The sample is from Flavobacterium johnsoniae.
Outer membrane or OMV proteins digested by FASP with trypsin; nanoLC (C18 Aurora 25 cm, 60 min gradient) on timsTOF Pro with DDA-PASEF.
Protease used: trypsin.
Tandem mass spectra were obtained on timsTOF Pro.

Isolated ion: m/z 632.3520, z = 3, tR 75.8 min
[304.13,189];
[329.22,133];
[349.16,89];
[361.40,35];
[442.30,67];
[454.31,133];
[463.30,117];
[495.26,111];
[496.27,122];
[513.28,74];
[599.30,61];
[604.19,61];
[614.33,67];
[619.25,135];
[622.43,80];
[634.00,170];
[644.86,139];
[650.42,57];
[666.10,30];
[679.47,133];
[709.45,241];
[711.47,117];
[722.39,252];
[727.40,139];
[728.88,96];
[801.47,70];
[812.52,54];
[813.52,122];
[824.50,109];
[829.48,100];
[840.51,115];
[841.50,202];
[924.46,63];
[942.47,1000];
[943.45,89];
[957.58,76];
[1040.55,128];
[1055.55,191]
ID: SKLLPGLMIGYNLNSFK (confidence 90%)
Intensity explained: 42%
Cleavages seen: 7 of 16
Protein: Cobalt-zinc-cadmium resistance protein CzcA (SAMN05444388_1253, A0A1M6Y2J2)
Species: Flavobacterium johnsoniae
Neutral mass: 1894.034 Da
Stretches of unproven order: S1-L3, P5-L7, G10-Y11, N12-L13, N14-K17
Fragment matches: [(329.22, "b3+"), (442.30, "b4+"), (495.26, "y4+"), (709.45, "b7+"), (722.39, "y6+"), (840.51, "b8+"), (924.46, "y8-H2O+"), (942.47, "y8+"), (1055.55, "y9+")]